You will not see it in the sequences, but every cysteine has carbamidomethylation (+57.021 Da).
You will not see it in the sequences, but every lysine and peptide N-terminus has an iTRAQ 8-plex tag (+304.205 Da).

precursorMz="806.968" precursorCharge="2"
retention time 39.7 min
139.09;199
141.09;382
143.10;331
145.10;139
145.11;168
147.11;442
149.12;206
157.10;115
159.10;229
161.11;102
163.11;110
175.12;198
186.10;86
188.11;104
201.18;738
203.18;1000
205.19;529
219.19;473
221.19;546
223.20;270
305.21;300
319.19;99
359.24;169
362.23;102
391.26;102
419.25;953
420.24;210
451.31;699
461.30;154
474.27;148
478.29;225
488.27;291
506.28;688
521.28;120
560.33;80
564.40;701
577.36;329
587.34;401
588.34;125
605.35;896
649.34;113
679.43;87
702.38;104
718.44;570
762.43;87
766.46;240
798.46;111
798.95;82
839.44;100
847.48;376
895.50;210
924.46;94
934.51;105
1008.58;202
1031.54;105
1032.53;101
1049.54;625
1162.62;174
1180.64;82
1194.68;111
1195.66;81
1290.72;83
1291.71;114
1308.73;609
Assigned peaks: y1 +K at 451.31, y2 +L at 564.40, y3 +D at 679.43, y4 +S at 766.46, y5 +E at 895.50, y6 +I at 1008.58, y8 +SV at 1194.68, b1 +N at 419.25, b2 +S at 506.28, b3 +V at 605.35, b4 +I at 718.44, b5 +E at 847.48, b6 +S at 934.51, b7 +D at 1049.54, b8 +L at 1162.62, b2-H2O at 488.27, b3-H2O at 587.34, b7-H2O at 1031.54, a1 at 391.26, a2 at 478.29, a3 at 577.36, prec-NH3++ at 798.46
Putative peptide: NSVIESDLK, 99%
Modifications: only the fixed ones
Bonds covered: 8 of 8
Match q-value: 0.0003
Observed mass: 1611.921 Da

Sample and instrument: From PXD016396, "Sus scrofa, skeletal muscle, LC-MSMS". The analysed material came from Sus scrofa domesticus. Weaned piglets were fed a control diet (1.31% lysine), a lysine-deficient diet (0.83%), or a lysine-deficient diet followed by rescue with the control level, to test whether satellite cells and the mTORC1 pathway mediate lysine-driven muscle growth. Longissimus dorsi muscle from day 28 was analysed by 8-plex iTRAQ proteomics, with the three diet groups multiplexed in each run. The proteins had been digested by trypsin. The measurements used Orbitrap Fusion as the mass spectrometer and HCD for fragmentation.